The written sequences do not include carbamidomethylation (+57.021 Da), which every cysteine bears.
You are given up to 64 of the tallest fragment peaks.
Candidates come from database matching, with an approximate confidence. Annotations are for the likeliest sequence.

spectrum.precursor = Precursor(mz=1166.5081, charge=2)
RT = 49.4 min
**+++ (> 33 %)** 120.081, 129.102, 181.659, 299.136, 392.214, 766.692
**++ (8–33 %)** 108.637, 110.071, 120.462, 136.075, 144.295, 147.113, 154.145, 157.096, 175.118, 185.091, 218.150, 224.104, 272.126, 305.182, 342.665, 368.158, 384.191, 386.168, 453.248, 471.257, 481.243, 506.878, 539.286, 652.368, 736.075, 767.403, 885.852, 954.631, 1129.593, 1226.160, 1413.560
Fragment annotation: internal-PSGG (299.14); y4 (392.21); y1-H2O (129.10); imm. F (120.08); y13 (1413.56); y6 (652.37); y5 (539.29); y7 (767.40); y3 (305.18); y1 (147.11); y2 (218.15); internal-PSGGS (386.17)
Candidate peptides:
* SSVPSGGSLFGDDEDDDLFSSAK | 0.90
PTMs: none | Chemical formula: C98H146N24O42 | Theoretical neutral mass: 2331.0026 Da | Intensity explained: 40% | Backbone bonds with an ion: 8 of 22 | Protein: WASH complex subunit 2 (Washc2, Q6PGL7) | Residues: 866-888 | Observed mass: 2331.002 Da

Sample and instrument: The sample material stems from Mus musculus. Sample conditions: material: keratinocytes; genotype: Cre-inducible TurboID-MAP3K1 transgenic. The digesting enzyme was trypsin. Peptides were fragmented with HCD and the spectra were recorded on Orbitrap Eclipse.